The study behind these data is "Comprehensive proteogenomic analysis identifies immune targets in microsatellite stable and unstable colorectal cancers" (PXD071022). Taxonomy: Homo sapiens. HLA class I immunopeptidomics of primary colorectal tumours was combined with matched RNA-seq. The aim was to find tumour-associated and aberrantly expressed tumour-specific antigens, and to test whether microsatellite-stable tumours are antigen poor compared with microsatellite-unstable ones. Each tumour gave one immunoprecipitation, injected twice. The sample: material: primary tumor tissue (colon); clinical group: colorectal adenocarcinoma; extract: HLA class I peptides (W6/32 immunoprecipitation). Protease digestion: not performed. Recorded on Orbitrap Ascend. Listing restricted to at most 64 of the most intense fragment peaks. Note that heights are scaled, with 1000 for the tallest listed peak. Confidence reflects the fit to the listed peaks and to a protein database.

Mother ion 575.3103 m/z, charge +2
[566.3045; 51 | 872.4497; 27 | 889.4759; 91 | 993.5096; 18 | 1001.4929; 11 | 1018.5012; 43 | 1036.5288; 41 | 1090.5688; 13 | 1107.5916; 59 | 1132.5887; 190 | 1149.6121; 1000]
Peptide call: RRFARSDEL
Match probability: 90%
Close rivals: nothing close
Theoretical neutral mass: 1148.6051 Da
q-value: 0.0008
Source protein: Krueppel-like factor 10 (KLF10, Q13118)
Protein positions: 408-416
Residues the ladder does not order: R2-D7
What each peak is: 993.5096 y8 | 889.4759 b7 | 1018.5012 b8 | 872.4497 b7-NH3 | 1001.4929 b8-NH3 | 566.3045 prec-H2O^2+ | 1149.6121 prec